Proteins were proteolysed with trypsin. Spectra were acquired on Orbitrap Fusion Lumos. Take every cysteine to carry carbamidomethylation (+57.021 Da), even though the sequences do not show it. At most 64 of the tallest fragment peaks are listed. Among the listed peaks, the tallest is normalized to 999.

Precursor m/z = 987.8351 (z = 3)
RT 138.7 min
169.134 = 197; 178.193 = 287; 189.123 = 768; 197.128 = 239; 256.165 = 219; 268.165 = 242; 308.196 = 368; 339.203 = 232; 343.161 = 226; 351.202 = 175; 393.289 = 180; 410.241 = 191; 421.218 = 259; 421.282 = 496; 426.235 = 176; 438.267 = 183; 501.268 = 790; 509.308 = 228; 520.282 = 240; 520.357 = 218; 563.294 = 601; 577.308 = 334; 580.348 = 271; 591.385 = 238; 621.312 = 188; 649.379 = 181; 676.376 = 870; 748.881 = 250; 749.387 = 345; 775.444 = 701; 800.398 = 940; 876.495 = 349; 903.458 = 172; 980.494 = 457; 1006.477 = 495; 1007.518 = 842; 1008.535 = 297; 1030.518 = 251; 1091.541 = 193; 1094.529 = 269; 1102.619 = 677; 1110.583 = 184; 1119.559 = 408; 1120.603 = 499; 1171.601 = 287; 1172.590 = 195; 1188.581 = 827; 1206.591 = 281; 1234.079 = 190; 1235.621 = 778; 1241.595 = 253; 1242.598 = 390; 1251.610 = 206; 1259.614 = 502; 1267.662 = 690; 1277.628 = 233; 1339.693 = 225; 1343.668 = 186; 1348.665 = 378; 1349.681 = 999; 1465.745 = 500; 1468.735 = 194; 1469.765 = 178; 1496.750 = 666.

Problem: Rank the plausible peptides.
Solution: AALPSHVVTMLDNFPTNLHPMSQLSAAV, 99%

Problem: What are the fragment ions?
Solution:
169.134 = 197 [none]; 178.193 = 287 [none]; 189.123 = 768 [y2]; 197.128 = 239 [none]; 256.165 = 219 [b3]; 268.165 = 242 [none]; 308.196 = 368 [none]; 339.203 = 232 [none]; 343.161 = 226 [internal-LDN]; 351.202 = 175 [none]; 393.289 = 180 [none]; 410.241 = 191 [none]; 421.218 = 259 [internal-PSHV]; 421.282 = 496 [none]; 426.235 = 176 [internal-PTNL]; 438.267 = 183 [none]; 501.268 = 790 [none]; 509.308 = 228 [none]; 520.282 = 240 [none]; 520.357 = 218 [none]; 563.294 = 601 [internal-PTNLH]; 577.308 = 334 [b6]; 580.348 = 271 [none]; 591.385 = 238 [none]; 621.312 = 188 [none]; 649.379 = 181 [none]; 676.376 = 870 [b7]; 748.881 = 250 [b14++]; 749.387 = 345 [b14++ 13C]; 775.444 = 701 [b8]; 800.398 = 940 [none]; 876.495 = 349 [b9]; 903.458 = 172 [y9]; 980.494 = 457 [none]; 1006.477 = 495 [none]; 1007.518 = 842 [none]; 1008.535 = 297 [none]; 1030.518 = 251 [none]; 1091.541 = 193 [none]; 1094.529 = 269 [none]; 1102.619 = 677 [b11-H2O]; 1110.583 = 184 [none]; 1119.559 = 408 [none]; 1120.603 = 499 [b11]; 1171.601 = 287 [none]; 1172.590 = 195 [none]; 1188.581 = 827 [none]; 1206.591 = 281 [none]; 1234.079 = 190 [none]; 1235.621 = 778 [none]; 1241.595 = 253 [none]; 1242.598 = 390 [b23-H2O++]; 1251.610 = 206 [b23++]; 1259.614 = 502 [none]; 1267.662 = 690 [none]; 1277.628 = 233 [none]; 1339.693 = 225 [none]; 1343.668 = 186 [none]; 1348.665 = 378 [none]; 1349.681 = 999 [b13]; 1465.745 = 500 [y14]; 1468.735 = 194 [none]; 1469.765 = 178 [none]; 1496.750 = 666 [b14].